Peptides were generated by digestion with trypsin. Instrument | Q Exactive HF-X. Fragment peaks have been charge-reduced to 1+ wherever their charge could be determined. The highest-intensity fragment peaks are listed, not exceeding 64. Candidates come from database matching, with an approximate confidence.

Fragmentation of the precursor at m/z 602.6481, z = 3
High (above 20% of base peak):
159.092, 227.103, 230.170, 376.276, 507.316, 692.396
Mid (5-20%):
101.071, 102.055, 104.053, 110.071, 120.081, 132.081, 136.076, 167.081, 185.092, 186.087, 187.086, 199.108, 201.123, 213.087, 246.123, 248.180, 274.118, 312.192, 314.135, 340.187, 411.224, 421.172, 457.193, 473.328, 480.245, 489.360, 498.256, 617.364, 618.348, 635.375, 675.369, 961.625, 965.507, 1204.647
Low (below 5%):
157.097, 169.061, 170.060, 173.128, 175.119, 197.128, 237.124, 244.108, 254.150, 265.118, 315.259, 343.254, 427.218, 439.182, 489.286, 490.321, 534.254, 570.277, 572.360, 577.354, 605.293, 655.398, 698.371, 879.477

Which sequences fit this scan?
(+42.01)-TSPEIASLSWGQMK(+229.16)
P(correct): 99%

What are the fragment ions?
376.276 -> y1 | 159.092 -> immonium W | 507.316 -> y2 | 692.396 -> y4 | 230.170 -> intact tag | 227.103 -> internal PE | 340.187 -> internal PEI | 635.375 -> y3 | 675.369 -> y10++ | 314.135 -> internal SPE | 199.108 -> internal PE-CO | 213.087 -> b2-H2O | 617.364 -> y3-H2O | 167.081 -> internal SP-H2O | 457.193 -> b4 | 411.224 -> internal PEIA | 618.348 -> y3-NH3 | 186.087 -> internal GQ | 498.256 -> internal PEIAS | 246.123 -> internal SW-CO | 274.118 -> internal SW | 102.055 -> immonium E | 185.092 -> internal SP | 101.071 -> immonium Q | 104.053 -> immonium M | 201.123 -> internal SL | 965.507 -> y6 | 570.277 -> b5 | 427.218 -> internal SPEI | 173.128 -> internal SL-CO | 439.182 -> b4-H2O | 157.097 -> internal SP-CO | 244.108 -> internal WG

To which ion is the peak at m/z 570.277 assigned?
The signal at m/z 570.277 corresponds to b5, namely the first 5 residues (TSPEI), charge 1+.